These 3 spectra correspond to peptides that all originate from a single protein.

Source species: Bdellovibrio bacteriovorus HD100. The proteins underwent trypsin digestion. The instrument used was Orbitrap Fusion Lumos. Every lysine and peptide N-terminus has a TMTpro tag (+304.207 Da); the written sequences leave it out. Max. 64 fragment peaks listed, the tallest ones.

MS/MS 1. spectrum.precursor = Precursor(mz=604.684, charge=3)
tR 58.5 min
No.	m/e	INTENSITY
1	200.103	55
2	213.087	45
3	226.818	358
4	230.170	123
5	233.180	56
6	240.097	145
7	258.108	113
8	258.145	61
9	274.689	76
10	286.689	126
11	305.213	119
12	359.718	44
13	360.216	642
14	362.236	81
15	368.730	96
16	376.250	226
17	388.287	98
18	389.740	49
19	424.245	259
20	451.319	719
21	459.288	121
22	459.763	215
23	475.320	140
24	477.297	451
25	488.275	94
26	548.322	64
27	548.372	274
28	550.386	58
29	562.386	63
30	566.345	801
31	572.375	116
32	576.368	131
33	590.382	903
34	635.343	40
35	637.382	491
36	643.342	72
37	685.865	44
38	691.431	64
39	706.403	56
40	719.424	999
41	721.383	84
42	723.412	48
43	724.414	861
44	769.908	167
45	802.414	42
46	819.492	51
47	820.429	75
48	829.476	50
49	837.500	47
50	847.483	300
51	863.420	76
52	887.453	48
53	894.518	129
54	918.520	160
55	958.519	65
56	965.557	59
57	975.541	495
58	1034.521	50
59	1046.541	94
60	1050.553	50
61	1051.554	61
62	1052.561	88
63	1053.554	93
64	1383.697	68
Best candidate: ATLEQAGLSADK
Est. probability: 0.99
Ion assignments: b(4)+ 719.424; b(3)+ 590.382; y(4)+ 724.414; y(2)+ 566.345; y(1)+ 451.319; b(7)+ 975.541; y(3)+ 637.382; b(2)+ 477.297; b(5)+ 847.483; b(1)+ 376.250; b(6)+ 918.520; int EQ-H2O 240.097; y(6)+ 894.518; b(2)-H2O+ 459.288; intact tag 305.213; b(3)-H2O+ 572.375; int EQ 258.108; b(7)-NH3+ 958.519; a(4)+ 691.431; a(3)+ 562.386; int GLS 258.145; y(7)+ 965.557; y(4)-H2O+ 706.403; int QA 200.103; y(5)-H2O+ 819.492; b(5)-H2O+ 829.476; y(5)+ 837.500

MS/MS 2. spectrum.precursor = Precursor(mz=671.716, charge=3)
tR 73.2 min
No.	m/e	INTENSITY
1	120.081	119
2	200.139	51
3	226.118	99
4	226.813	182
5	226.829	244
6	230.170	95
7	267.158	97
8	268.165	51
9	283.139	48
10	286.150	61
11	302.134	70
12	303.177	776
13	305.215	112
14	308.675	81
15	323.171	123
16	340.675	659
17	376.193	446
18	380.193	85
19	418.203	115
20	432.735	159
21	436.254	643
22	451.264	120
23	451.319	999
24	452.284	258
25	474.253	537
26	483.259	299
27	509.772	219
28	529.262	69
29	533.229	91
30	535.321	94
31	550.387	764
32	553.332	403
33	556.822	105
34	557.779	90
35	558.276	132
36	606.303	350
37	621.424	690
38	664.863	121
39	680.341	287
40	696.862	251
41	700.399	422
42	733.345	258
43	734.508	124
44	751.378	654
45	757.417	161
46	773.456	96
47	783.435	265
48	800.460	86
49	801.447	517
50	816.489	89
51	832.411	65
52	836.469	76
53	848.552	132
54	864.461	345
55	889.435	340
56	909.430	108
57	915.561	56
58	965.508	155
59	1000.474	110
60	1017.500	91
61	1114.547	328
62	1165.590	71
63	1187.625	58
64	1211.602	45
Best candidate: MPM(+15.99)AITAENLAVK
Est. probability: 0.98
Ion assignments: y(1)+ 451.319; y(2)+ 550.387; y(3)+ 621.424; b(4)+ 751.378; b(1)+ 436.254; b(5)+ 864.461; b(3)+ 680.341; b(6)+ 965.508; y(5)+ 848.552; y(4)+ 734.508; intact tag 305.215; b(5)-CH4SO+ 800.460; a(5)+ 836.469; b(8)+ 1165.590; int TAE 302.134
Another precursor seems to contribute: FTFTPPQGVTVDDQR, charge 3, m/z 671.35; its peaks: y(2)+ 303.177; y(3)+ 418.203; y(4)+ 533.229; b(2)+ 553.332; b(3)+ 700.399; y(6)+ 733.345; b(4)+ 801.447; y(7)+ 832.411; y(8)+ 889.435; y(9)+ 1017.500; y(10)+ 1114.547; y(11)+ 1211.602

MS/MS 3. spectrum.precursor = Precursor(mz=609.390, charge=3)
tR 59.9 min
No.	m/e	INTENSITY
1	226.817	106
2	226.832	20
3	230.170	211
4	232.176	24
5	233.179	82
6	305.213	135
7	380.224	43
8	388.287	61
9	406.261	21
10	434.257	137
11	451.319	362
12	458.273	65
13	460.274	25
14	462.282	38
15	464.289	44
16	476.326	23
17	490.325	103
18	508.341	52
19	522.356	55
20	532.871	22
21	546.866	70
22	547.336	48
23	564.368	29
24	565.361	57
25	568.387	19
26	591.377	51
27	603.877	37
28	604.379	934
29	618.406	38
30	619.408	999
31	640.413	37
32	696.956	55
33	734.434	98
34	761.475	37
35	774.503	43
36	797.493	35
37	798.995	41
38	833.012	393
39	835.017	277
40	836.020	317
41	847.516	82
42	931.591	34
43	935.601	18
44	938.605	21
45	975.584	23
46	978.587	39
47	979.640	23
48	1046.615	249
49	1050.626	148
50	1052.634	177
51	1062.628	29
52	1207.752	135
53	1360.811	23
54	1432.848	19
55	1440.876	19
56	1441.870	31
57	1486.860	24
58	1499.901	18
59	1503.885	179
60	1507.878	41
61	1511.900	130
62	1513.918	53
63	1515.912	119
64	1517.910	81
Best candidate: ELKLDPAK
Est. probability: 0.99
Ion assignments: y(3)+ 619.408; b(5)++ 604.379; y(1)+ 451.319; b(1)+ 434.257; intact tag 305.213; b(5)+ 1207.752; b(3)++ 490.325; y(4)+ 734.434; y(5)+ 847.516; b(4)++ 546.866; y(7)++ 696.956; y(2)+ 522.356; b(2)+ 547.336; int LKLD 774.503; y(6)++ 640.413; b(3)+ 979.640; a(1)+ 406.261

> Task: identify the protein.
AtoB protein (atoB, Q6MQQ6).

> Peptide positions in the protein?
ATLEQAGLSADK (36-47), MPMAITAENLAVK (156-168), ELKLDPAK (330-337).

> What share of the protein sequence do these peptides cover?
Together they cover 33 out of 393 residues (8%).